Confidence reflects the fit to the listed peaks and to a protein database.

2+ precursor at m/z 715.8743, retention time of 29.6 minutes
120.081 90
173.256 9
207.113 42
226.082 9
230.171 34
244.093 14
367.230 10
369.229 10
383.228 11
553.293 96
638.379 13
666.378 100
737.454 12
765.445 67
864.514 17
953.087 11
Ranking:
1) [TMT6plex]-HGEIVVNESFA, probability 0.99
PTMs: a TMT 6/10/11-plex tag on the N-terminus
Formula: C61[13C]4H100N15[15N]O20
Calculated mass: 1429.7404 Da
Taxon: Danio rerio
Observed mass: 1429.734 Da
Marked peaks: 120.08 F immonium, 226.08 NE-H2O internal, 230.17 intact tag, 244.09 NE internal, 367.23 b1, 383.23 b5^2, 553.29 b3, 638.38 a4, 666.38 b4, 737.45 a5, 765.45 b5, 864.51 b6

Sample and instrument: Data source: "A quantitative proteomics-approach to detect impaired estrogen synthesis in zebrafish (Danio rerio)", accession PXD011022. The sample derives from Danio rerio. Conditions of this sample: material: liver; time: 21 days exposure. Proteins were proteolysed with trypsin. For these measurements the instrument was Q Exactive.